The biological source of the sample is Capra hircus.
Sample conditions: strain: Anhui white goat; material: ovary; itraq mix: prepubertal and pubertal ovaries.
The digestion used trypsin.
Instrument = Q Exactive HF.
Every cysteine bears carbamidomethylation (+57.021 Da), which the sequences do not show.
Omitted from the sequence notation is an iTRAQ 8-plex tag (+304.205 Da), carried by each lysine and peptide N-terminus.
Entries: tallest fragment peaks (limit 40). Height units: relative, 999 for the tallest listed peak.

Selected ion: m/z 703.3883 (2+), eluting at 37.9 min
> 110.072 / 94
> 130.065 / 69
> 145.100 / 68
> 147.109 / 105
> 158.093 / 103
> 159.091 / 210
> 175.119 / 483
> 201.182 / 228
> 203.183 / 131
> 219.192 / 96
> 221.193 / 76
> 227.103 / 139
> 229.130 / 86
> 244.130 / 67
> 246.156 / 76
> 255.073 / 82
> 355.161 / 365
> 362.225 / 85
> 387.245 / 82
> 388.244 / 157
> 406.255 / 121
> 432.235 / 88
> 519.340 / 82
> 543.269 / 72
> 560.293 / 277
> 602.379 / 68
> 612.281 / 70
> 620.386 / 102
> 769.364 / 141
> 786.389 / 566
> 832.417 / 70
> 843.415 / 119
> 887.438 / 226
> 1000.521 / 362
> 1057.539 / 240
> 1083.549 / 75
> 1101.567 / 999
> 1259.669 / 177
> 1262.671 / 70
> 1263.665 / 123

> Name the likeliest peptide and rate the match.
* TLTPEQWAR | confident

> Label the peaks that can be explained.
y1-NH3: 158.09
immonium W: 159.09
y1: 175.12
int. PE: 227.10
y2-NH3: 229.13
y2: 246.16
int. PEQ: 355.16
b1: 406.26
y3: 432.24
b2: 519.34
y4-NH3: 543.27
y4: 560.29
b3-H2O: 602.38
int. PEQWA: 612.28
b3: 620.39
y6-NH3: 769.36
y6: 786.39
y7: 887.44
y8: 1000.52

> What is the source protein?
BolA-like protein 2 (BOLA2B, A0A452FYK7), residues 74 to 82.

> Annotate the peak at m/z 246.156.
What appears at m/z 246.156 is y2, namely the last 2 residues (AR), charge 1+.

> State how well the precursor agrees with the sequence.
The computed m/z is 703.3907; the error is therefore -3.4 ppm.

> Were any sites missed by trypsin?
No missed sites.